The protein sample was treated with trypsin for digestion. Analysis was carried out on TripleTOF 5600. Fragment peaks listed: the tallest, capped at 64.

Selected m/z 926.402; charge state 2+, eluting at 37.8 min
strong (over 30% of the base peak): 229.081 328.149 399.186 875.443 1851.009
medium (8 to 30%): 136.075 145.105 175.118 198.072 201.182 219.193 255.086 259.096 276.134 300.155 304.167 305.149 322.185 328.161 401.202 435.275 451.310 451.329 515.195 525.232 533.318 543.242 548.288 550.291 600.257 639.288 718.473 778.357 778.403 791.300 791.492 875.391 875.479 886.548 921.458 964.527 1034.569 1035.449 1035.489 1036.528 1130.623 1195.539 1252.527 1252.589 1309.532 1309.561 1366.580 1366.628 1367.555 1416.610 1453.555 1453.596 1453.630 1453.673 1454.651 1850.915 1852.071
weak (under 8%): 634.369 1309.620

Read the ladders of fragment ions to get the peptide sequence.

Precursor (2+) at m/z 926.402: neutral mass 1850.789 Da.

In the y series, reading runs from the C-terminus and begins at water plus a proton (19.018):
y1 175.118: +156.100 = R
y2 322.185: +147.067 = F
y3 435.275: +113.090 = L/I
y4 550.291: +115.016 = D
y6 778.403: +228.112 = a gap that could be D + L/I, or E + V, or M + P
y7 875.443: +97.040 = P
y8 1035.489: +160.046 = C(+57.02)
y10 1252.527: +217.038 = a gap that could be C(+57.02) + G
y11 1309.561: +57.034 = G
y12 1366.580: +57.019 = G
y13 1453.596: +87.016 = S
End of the y ladder to MH+: 398.20 = a stretch that the mass alone does not identify

b series, N-terminal residue first, counted from a proton (1.007):
b2 229.081: +228.074 = a gap that could be M + P, or N + N
b3 328.149: +99.068 = V
b4 399.186: +71.037 = A
b6 543.242: +144.056 = a gap that could be G + S
b7 600.257: +57.015 = G

So far the sequence reads [228.074]VASGG[217.038]C(cam)P[228.112]DLFR, with masses in place of the unread parts. L stands for leucine or isoleucine, which have the same mass.

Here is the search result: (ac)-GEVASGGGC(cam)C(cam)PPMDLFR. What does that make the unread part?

Gap 228.074 -> (ac)-GE (228.075)
Gap 217.038 -> GC(cam) (217.052)
Gap 228.112 -> PM (228.093)
Calculated mass 1850.775 Da; observed 1850.789 Da.

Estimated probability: 0.90
Peak identities:
- 175.118: y1
- 322.185: y2
- 435.275: y3
- 550.291: y4
- 778.403: y6
- 875.443: y7
- 1035.489: y8
- 1252.527: y10
- 1309.561: y11
- 1366.580: y12
- 1453.596: y13
- 229.081: b2
- 328.149: b3
- 399.186: b4
- 543.242: b6
- 600.257: b7
- 525.232: b6-18
- 300.155: a3